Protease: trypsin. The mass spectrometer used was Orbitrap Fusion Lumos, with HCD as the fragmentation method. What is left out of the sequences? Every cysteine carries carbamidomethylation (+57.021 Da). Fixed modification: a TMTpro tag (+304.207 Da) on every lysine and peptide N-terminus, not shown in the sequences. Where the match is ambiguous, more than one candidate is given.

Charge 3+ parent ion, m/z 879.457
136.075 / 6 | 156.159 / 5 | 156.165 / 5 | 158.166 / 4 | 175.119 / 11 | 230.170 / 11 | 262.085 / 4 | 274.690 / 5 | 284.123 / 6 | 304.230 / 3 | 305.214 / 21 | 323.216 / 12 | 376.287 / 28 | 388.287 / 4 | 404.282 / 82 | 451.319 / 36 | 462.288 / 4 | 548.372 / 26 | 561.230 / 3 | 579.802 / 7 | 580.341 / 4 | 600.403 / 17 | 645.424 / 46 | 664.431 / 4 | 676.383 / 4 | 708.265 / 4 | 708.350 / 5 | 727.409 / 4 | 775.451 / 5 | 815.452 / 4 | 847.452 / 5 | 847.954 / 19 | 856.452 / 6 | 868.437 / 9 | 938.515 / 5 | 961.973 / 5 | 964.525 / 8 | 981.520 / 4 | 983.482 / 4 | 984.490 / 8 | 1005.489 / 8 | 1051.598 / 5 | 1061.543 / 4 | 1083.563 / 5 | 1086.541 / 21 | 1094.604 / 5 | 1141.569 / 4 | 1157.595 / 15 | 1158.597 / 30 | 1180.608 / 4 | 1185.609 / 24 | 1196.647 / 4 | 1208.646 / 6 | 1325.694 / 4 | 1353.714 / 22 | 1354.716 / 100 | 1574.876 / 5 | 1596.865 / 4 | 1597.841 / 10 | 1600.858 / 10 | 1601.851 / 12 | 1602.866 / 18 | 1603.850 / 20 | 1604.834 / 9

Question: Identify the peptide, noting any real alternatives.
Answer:
1. FQFETEVPDAYNM[Oxidation]VPPK (99%)

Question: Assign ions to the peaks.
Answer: imm Y (136.075); y2^2 (274.690); internal-PDA (284.123); whole tag (305.214); y3^2 (323.216); y1 (451.319); y2 (548.372); internal-PDAYN (561.230); b2 (580.341); y3 (645.424); internal-PDAYNM[Oxidation] (708.265); b3 (727.409); b4 (856.452); b6 (1086.541); b7 (1185.609)

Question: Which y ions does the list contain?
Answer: y1, y2 and y3.

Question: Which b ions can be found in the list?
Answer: b2, b3, b4, b6 and b7.

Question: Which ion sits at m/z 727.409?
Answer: The peak at m/z 727.409 is assigned to b3, which represents the first 3 residues (FQF), charge 1+.

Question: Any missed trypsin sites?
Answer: Zero.